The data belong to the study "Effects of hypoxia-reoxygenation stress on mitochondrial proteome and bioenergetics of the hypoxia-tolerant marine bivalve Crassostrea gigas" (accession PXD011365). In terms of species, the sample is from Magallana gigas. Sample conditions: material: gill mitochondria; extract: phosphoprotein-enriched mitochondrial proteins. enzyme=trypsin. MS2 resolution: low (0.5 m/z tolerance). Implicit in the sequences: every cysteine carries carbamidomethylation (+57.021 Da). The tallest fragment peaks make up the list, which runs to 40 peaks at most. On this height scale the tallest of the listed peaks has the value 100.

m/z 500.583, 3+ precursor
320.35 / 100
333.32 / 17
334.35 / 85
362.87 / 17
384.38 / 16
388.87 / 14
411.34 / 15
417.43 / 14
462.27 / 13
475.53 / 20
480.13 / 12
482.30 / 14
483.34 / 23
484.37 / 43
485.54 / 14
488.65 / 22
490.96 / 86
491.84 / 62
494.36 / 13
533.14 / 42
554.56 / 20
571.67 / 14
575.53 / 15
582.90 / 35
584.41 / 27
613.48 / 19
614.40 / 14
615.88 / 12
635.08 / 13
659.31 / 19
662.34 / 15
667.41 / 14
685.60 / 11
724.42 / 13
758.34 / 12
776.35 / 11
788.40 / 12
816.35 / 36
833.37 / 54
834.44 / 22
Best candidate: IRNPWGNEAEWK
Reliability: 0.99
Also possible: none found
Formula: C68H98N20O19 | Matched intensity: 42% | Bonds covered: 8 of 11 | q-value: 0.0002 | Residues whose order the peaks leave open: I1-R2, P4-W5, W11-K12
Fragment matches: 333.32 -> y2 | 462.27 -> y3 | 533.14 -> y4 | 662.34 -> y5 | 776.35 -> y6 | 388.87 -> y6++ | 833.37 -> y7 | 417.43 -> y7++ | 615.88 -> y10++ | 384.38 -> b3 | 667.41 -> b5 | 334.35 -> b5++ | 724.42 -> b6 | 362.87 -> b6++ | 484.37 -> b8++ | 584.41 -> b10++ | 834.44 -> y7 13C